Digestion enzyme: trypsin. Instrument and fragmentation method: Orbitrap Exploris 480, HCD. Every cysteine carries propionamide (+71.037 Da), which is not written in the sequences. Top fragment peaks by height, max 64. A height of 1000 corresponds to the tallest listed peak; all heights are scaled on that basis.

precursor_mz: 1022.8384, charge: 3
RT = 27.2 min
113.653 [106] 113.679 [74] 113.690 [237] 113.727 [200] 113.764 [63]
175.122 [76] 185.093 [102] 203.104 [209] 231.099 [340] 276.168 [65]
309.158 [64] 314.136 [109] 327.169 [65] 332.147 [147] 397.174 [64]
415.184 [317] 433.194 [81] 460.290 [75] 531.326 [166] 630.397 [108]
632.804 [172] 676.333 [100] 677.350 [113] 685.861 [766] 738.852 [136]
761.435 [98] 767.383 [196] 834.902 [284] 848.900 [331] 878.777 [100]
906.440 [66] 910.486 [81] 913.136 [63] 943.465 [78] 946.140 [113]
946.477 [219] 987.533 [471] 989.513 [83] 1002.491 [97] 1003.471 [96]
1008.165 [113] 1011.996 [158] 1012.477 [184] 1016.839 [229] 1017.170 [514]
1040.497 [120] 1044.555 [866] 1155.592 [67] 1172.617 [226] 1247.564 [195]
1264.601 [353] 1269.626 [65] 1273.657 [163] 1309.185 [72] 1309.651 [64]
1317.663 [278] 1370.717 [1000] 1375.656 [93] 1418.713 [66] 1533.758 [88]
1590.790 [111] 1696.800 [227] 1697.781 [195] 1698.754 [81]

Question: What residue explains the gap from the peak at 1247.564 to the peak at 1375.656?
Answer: The peaks are 128.092 apart, matching lysine (K) with residue mass 128.095.

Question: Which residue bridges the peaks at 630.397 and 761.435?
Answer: Gap of 131.038 observed, consistent with residue mass 131.040 for methionine (M).

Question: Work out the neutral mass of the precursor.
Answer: 3065.493 Da, found by subtracting 1.00728 from the m/z and multiplying the difference by 3.

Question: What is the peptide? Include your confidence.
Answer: TETTPYGRDPEKTGYPTQGPEMVAAITR, almost certain, 99%

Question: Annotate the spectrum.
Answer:
175.122	y1
203.104	a2
231.099	b2
276.168	y2
309.158	internal-PTQ-H2O
314.136	b3-H2O
327.169	internal-PTQ
332.147	b3
415.184	b4-H2O
433.194	b4
460.290	y4
531.326	y5
630.397	y6
676.333	internal-PEKTGY
677.350	y13-NH3^2
685.861	y13^2
738.852	b13^2
761.435	y7
767.383	y14^2
848.900	b15^2
906.440	b8
910.486	y17^2
946.140	y26^3
946.477	y26^3 M+1
987.533	y9
1003.471	b18-NH3^2
1011.996	b18^2
1016.839	precursor-H2O^3
1017.170	precursor-NH3^3
1040.497	b19^2
1044.555	y10
1155.592	y11-NH3
1172.617	y11
1247.564	b11
1273.657	y12
1317.663	y24^2
1370.717	y13
1375.656	b12
1418.713	y26^2
1533.758	y14
1590.790	y15
1696.800	b15